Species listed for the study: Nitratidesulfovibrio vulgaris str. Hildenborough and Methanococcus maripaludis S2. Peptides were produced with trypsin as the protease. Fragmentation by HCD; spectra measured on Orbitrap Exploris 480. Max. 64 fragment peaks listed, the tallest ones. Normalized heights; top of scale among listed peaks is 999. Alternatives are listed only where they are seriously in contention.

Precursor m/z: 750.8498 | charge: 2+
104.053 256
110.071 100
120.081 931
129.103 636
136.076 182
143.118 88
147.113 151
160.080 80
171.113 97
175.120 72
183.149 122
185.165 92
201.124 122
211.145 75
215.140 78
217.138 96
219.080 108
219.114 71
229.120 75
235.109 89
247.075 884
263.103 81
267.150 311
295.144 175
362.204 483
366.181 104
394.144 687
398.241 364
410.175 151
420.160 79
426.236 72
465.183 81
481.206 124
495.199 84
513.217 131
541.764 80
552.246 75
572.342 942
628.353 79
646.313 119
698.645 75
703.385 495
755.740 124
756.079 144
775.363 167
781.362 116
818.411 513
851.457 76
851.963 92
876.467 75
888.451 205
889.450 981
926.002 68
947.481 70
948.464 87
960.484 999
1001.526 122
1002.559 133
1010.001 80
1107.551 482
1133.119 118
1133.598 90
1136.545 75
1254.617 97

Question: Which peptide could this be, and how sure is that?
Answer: MDFFAADMPISQK - confident, 99%

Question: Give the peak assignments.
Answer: imm. M = 104.053; imm. F = 120.081; y1-H2O = 129.103; y1 = 147.113; internal PI-CO = 183.149; internal IS = 201.124; internal PI = 211.145; a2 = 219.080; internal FA = 219.114; internal DF-CO = 235.109; b2 = 247.075; internal DF = 263.103; internal FF-CO = 267.150; internal FF = 295.144; y3 = 362.204; internal FFA = 366.181; b3 = 394.144; internal DFF = 410.175; internal PISQ = 426.236; internal DFFA = 481.206; y5 = 572.342; y6 = 703.385; y7 = 818.411; y8 = 889.450; y9 = 960.484; y10 = 1107.551; y11 = 1254.617

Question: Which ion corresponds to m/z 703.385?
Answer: m/z 703.385 represents y6, namely the last 6 residues (MPISQK), charge 1+.

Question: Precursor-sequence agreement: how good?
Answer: Theoretical m/z 750.8467; mass error +4.1 ppm.